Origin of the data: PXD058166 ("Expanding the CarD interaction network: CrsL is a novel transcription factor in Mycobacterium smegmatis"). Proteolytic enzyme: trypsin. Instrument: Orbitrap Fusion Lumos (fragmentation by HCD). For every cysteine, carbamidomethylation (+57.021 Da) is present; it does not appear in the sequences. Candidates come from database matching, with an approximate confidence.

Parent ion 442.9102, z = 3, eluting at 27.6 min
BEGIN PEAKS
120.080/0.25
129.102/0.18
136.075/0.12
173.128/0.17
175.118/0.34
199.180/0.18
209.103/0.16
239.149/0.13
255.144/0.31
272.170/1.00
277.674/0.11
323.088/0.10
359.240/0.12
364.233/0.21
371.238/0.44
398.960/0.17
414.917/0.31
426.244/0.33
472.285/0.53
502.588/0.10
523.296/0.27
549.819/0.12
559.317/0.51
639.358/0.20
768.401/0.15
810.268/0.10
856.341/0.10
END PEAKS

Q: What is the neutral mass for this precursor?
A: The calculation (m/z − 1.00728) × 3 returns 1325.709 Da.

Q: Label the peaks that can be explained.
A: {"F immonium": 120.08, "y1": 175.12, "a2": 199.18, "internal HA": 209.10, "y2-NH3": 255.14, "y2": 272.17, "b3": 364.23, "y3": 371.24, "y4": 472.29, "y5": 559.32, "b6": 639.36, "b7": 768.40}

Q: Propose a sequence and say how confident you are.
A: LLHAFGESTVPR [almost certain, 99%]

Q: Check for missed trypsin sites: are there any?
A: There are none.

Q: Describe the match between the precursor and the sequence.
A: The theoretical value, m/z 442.9103, yields a relative error of -0.3 ppm.